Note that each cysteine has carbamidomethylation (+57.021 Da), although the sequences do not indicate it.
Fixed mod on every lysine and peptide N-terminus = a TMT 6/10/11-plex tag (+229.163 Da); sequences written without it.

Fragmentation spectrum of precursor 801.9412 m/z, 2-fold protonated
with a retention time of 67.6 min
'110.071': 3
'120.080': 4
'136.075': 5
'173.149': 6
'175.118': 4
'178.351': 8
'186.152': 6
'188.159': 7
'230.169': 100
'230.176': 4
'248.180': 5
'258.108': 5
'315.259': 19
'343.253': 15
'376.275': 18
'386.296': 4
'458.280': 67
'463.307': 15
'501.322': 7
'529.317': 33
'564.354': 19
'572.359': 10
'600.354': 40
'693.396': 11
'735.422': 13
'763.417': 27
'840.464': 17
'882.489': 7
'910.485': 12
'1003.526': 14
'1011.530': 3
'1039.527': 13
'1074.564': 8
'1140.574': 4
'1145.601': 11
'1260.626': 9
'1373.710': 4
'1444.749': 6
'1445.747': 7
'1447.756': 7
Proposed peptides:
#1 IDAAYFETSK (99%)
Modified residues: only the fixed ones | Molecular formula: C68[13C]8H117N13[15N]2O22 | Explained intensity: 88% | Bonds covered: 9 of 9 | Order not fixed by the main ion series: none
Peak annotations: 376.275 y1, 463.307 y2, 564.354 y3, 693.396 y4, 840.464 y5, 1003.526 y6, 1074.564 y7, 1145.601 y8, 1260.626 y9, 343.253 b1, 458.280 b2, 529.317 b3, 600.354 b4, 763.417 b5, 910.485 b6, 1039.527 b7, 1140.574 b8, 315.259 a1, 501.322 a3, 572.359 a4, 735.422 a5, 882.489 a6, 1011.530 a7, 258.108 internal DAA, 120.080 imm. F, 136.075 imm. Y, 230.169 tag ion

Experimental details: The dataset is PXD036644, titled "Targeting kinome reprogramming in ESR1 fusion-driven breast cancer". The study's record names Homo sapiens and Mus musculus. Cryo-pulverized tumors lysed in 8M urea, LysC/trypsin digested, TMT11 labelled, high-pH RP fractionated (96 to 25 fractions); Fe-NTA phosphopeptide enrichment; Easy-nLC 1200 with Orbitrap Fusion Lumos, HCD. Enzyme: trypsin. Fragmentation technique: HCD.